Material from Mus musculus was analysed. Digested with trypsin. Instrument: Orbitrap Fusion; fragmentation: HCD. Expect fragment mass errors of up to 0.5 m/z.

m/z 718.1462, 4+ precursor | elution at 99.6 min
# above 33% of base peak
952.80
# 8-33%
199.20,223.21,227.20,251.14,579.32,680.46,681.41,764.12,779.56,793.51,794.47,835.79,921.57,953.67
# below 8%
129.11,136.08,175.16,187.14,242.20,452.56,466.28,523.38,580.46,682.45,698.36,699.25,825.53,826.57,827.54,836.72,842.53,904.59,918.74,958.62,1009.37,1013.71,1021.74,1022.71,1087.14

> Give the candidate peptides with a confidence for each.
LLEENVEQNMIGRLPVLQLTIQYR
How sure: secure, 99%

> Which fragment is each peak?
175.16 = y1 | 466.28 = y3 | 579.32 = y4 | 680.46 = y5 | 793.51 = y6 | 921.57 = y7 | 835.79 = y14++ | 227.20 = b2 | 698.36 = b6 | 764.12 = b13++ | 918.74 = b16++ | 904.59 = y7-NH3 | 826.57 = y14-H2O++ | 199.20 = a2 | 136.08 = immonium Y | 580.46 = y4 iso1 | 794.47 = y6 iso1

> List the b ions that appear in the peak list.
b2, b6, b13 and b16.

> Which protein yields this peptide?
Probable helicase senataxin (Setx, A2AKX3), residues 2212 to 2235.